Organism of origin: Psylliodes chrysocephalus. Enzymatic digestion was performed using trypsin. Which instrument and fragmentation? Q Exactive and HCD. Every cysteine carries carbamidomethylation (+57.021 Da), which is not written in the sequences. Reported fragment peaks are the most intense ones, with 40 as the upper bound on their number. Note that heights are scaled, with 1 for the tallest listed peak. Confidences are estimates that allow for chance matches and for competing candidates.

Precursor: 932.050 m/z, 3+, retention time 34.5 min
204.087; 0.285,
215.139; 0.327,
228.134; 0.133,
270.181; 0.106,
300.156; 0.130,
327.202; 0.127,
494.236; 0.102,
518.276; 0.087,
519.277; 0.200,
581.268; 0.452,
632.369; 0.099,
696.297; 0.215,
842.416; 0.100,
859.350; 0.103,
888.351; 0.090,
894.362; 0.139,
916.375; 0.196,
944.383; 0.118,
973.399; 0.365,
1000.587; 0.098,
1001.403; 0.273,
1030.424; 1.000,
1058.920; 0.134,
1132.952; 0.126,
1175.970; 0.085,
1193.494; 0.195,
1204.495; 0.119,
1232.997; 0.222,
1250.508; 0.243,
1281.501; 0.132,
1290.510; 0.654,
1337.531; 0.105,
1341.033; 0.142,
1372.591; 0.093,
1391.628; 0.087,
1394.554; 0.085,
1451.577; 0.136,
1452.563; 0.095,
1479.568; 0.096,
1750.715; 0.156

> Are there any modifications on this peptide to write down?
Yes; deamidation on N3.

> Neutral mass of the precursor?
The neutral mass is 2793.128 Da, from (m/z − 1.00728) × 3.

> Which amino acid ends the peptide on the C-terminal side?
Arginine (R)

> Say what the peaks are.
mz,ion
215.14,b2
494.24,y4
581.27,y5
696.30,y6
859.35,y7
916.38,y8
944.38,y21^2
973.40,y9
1001.40,y23^2
1030.42,y10
1058.92,y24^2
1175.97,y26^2
1193.49,y11
1204.50,y27^2
1233.00,y28^2
1250.51,y12
1281.50,y29-H2O^2
1290.51,y29^2
1337.53,y13
1341.03,y30^2
1394.55,y14
1451.58,y15
1750.72,y20

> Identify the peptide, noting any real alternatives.
LTN[+0.9840]GGSFDGGHGGGGAGGSGYGGGYDSGFDR
ID confidence: firm

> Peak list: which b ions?
b2.

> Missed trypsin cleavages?
No site was missed.